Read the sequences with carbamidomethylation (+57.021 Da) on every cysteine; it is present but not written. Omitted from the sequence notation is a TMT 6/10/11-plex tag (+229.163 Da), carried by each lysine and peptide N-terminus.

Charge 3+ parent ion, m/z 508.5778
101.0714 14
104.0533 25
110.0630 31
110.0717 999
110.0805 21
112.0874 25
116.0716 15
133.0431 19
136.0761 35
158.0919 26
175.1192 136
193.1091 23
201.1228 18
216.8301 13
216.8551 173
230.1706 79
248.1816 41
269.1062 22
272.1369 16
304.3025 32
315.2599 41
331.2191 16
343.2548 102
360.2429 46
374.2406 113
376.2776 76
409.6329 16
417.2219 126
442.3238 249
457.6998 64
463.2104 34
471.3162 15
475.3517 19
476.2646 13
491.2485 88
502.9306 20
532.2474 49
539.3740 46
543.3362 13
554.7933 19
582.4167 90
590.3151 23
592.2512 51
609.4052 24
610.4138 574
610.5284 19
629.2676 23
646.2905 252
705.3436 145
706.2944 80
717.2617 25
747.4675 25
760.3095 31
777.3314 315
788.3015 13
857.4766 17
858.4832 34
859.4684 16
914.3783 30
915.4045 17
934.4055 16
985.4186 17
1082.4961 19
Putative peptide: TCVDINECQR
Reliability: fairly high
Molecular formula: C57[13C]4H103N18[15N]O22S2
Calculated monoisotopic mass: 1522.7071 Da
Intensity explained: 16%
Source protein: Fibulin-1 (Fbln1, D3ZQ25)
Protein positions: 398-407
Species: Rattus norvegicus
Precursor neutral mass: 1522.712 Da
Order not fixed by the main ion series: C8-Q9
Interpreted peaks:
101.0714 14 immonium Q
104.0533 25 ?
110.0630 31 ?
110.0717 999 ?
110.0805 21 ?
112.0874 25 immonium R-NH3
116.0716 15 ?
133.0431 19 immonium C(cam)
136.0761 35 ?
158.0919 26 y1-NH3
175.1192 136 y1
193.1091 23 ?
201.1228 18 ?
216.8301 13 ?
216.8551 173 ?
230.1706 79 tag ion
248.1816 41 ?
269.1062 22 ?
272.1369 16 ?
304.3025 32 ?
315.2599 41 ?
331.2191 16 b1
343.2548 102 ?
360.2429 46 ?
374.2406 113 ?
376.2776 76 ?
409.6329 16 ?
417.2219 126 ?
442.3238 249 ?
457.6998 64 ?
463.2104 34 y3
471.3162 15 ?
475.3517 19 ?
476.2646 13 ?
491.2485 88 b2
502.9306 20 ?
532.2474 49 ?
539.3740 46 ?
543.3362 13 ?
554.7933 19 ?
582.4167 90 ?
590.3151 23 b3
592.2512 51 y4
609.4052 24 ?
610.4138 574 ?
610.5284 19 ?
629.2676 23 ?
646.2905 252 ?
705.3436 145 b4
706.2944 80 y5
717.2617 25 ?
747.4675 25 ?
760.3095 31 ?
777.3314 315 ?
788.3015 13 ?
857.4766 17 ?
858.4832 34 ?
859.4684 16 ?
914.3783 30 ?
915.4045 17 ?
934.4055 16 y7
985.4186 17 ?
1082.4961 19 ?
Probably co-isolated: IVPAHMNDQNR, charge 3, m/z 508.60; its peaks: y3 417.2219, b2 442.3238, y4 532.2474, b3 539.3740, b4 610.4138, y5 646.2905, b5 747.4675, y6 777.3314

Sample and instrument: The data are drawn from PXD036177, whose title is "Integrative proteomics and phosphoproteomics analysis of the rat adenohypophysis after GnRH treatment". The origin of the sample is Rattus norvegicus. Sample conditions: material: adenohypophysis; multiplexed conditions: negative control and GnRH (gonadorelin) treated. Proteolysis was carried out with trypsin. Fragmentation: HCD; instrument: Q Exactive HF.